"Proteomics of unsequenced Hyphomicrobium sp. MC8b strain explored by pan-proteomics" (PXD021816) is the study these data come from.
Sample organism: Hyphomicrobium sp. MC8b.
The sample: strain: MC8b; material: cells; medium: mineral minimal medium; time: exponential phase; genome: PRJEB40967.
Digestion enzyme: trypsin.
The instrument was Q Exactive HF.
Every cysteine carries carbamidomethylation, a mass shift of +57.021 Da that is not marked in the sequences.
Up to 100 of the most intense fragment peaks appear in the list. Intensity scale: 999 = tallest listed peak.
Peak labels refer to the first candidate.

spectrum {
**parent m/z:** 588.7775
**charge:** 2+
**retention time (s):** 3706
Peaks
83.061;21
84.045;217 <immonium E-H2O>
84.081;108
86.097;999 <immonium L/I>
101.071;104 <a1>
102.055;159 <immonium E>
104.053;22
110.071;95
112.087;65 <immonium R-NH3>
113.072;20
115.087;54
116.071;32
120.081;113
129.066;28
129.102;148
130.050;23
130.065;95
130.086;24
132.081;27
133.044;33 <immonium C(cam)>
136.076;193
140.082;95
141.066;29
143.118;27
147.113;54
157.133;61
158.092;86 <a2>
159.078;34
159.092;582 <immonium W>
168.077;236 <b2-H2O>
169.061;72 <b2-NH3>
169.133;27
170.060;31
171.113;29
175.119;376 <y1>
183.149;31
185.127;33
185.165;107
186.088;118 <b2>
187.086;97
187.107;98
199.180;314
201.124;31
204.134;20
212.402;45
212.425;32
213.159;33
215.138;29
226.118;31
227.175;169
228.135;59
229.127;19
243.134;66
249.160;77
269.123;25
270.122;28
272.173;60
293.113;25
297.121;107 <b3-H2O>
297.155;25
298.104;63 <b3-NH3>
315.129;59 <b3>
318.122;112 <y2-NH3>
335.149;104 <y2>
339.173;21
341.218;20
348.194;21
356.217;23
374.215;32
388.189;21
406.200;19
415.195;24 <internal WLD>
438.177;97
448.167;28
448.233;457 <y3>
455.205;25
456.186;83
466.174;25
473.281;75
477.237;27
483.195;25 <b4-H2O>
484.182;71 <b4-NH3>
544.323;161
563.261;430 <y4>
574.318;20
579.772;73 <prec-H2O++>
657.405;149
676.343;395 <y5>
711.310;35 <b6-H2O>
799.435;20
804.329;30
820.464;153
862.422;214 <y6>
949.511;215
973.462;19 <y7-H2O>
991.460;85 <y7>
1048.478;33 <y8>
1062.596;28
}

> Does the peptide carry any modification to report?
No modification to report.

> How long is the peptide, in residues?
9 amino acid residues.

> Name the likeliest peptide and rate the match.
QGEWLDLCR
Match probability: 99%
Competing matches: none found
Probable second peptide in the scan: ILEYLAVQAR, charge 2, m/z 588.34; its peaks: 227.175: b2; 356.217: b3; 374.215: y3; 473.281: y4; 544.323: y5; 657.405: y6; 820.464: y7; 949.511: y8; 1062.596: y9